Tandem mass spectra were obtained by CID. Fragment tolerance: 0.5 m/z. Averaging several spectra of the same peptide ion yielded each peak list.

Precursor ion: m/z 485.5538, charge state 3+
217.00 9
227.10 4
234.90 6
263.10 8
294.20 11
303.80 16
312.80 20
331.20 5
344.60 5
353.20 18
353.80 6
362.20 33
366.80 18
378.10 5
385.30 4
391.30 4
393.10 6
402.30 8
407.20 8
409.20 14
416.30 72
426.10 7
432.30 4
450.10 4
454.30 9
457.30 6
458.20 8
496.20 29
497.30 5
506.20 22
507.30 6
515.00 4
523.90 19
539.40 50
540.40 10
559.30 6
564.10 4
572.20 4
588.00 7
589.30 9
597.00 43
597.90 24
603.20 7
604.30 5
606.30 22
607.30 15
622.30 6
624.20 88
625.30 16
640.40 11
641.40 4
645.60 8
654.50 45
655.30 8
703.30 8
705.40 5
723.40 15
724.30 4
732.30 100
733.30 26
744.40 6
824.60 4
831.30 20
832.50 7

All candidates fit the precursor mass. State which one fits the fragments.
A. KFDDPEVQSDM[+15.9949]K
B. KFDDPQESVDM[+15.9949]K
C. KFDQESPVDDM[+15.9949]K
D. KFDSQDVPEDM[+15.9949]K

Answer: A, KFDDPEVQSDM[+15.9949]K. b and y ions that find a matching peak: 16 for A, 9 for B, 8 for C and 7 for D.

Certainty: almost certain
Annotation:
y2: 294.20
y5^2+: 312.80
y6-18^2+: 353.20
y6^2+: 362.20
b6^2+: 366.80
y3: 409.20
b7^2+: 416.30
y4: 496.20
y4 iso1: 497.30
b4: 506.20
b4 iso1: 507.30
b9^2+ or y9-18^2+: 523.90
b5: 603.20
y5-18: 606.30
y5: 624.20
y5 iso1: 625.30
b11^2+: 654.50
y6: 723.40
y6 iso1: 724.30
b6: 732.30
b6 iso1: 733.30
b7: 831.30